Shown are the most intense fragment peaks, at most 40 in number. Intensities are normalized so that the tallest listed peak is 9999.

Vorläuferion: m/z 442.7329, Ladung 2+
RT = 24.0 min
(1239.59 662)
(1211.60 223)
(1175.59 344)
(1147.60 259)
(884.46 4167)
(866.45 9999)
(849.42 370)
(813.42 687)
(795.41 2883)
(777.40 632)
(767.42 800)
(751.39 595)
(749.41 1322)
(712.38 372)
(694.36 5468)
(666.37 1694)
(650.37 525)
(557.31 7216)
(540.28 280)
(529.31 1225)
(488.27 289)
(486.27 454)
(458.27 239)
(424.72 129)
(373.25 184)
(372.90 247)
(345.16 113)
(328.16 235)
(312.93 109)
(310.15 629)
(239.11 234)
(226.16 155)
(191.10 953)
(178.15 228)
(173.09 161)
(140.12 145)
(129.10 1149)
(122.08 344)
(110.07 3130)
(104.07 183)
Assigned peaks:
191.10: y2 +TA
328.16: y3 +H
486.27: b4
557.31: b5 +A
694.36: b6 +H
795.41: b7 +T
173.09: y2-H2O
310.15: y3-H2O
540.28: b5-NH3
777.40: b7-H2O
458.27: a4
529.31: a5
666.37: a6
767.42: a7
884.46: precursor
239.11: internal HT
110.07: imm H
Matches:
1. RESLAHTA [0.99]
PTMs: none
Formula: C36H61N13O13
Calculated monoisotopic mass: 883.4512 Da
Mass error: +0.1 ppm
Intensity explained: 62%
Bond coverage: 4 of 7
Measured neutral mass: 883.451 Da
Residues whose order the peaks leave open: R1-L4

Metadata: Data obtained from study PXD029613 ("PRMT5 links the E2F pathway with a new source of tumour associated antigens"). The sample material stems from Homo sapiens. These peptides were analyzed without prior protease digestion. The mass spectrometer used for acquisition was Orbitrap Fusion Lumos.